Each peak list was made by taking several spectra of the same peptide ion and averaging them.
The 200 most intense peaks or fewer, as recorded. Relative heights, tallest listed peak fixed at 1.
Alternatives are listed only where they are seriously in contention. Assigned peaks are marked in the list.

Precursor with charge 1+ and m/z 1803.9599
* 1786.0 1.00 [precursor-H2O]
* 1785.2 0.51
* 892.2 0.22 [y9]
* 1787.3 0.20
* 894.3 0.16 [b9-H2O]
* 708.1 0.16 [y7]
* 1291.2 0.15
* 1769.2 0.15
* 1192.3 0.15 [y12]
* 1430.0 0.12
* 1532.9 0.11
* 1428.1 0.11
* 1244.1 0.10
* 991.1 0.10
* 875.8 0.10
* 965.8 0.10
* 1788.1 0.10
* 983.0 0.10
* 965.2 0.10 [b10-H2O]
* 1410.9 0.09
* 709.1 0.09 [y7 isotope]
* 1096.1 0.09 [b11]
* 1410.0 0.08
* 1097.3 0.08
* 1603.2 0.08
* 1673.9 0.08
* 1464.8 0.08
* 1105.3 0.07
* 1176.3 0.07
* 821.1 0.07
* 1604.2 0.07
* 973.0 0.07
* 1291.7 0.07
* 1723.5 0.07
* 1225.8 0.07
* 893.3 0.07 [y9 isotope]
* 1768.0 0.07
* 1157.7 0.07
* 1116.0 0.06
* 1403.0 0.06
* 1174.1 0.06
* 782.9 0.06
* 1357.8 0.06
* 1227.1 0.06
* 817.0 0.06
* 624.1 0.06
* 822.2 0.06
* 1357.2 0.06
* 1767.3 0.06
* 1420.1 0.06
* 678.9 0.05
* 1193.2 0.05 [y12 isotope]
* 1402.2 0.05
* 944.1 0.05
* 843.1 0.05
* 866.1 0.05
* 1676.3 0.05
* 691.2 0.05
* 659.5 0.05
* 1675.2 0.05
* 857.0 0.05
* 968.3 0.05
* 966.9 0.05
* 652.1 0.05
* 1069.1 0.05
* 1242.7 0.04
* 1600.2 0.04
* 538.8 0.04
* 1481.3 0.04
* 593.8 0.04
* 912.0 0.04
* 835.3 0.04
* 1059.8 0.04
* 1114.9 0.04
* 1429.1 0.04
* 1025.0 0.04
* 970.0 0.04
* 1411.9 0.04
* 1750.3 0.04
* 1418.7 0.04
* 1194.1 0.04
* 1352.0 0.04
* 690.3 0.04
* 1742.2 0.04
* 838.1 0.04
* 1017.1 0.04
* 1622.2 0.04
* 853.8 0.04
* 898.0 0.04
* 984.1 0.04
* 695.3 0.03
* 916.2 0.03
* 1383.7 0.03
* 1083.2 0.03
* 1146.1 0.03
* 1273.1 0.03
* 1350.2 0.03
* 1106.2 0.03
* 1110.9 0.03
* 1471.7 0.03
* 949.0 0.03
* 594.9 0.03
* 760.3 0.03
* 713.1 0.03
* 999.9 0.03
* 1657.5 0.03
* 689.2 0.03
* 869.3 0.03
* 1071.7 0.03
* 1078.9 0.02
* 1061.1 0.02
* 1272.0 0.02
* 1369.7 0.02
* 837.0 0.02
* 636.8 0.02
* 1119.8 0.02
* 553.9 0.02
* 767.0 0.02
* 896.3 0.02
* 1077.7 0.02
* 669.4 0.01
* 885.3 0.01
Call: EAAIQVSNVAIFNAATGK
Match probability: 99%
Mods: none | Calculated mass: 1802.9527 Da | Cleavages seen: 3 of 17 | Source protein: Large ribosomal subunit protein uL24 (rplX, P60624) | Position in protein: 62-79

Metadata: Sample: Escherichia coli. Fragmentation method: CID. Fragment masses are of low resolution, good to about 0.5 m/z.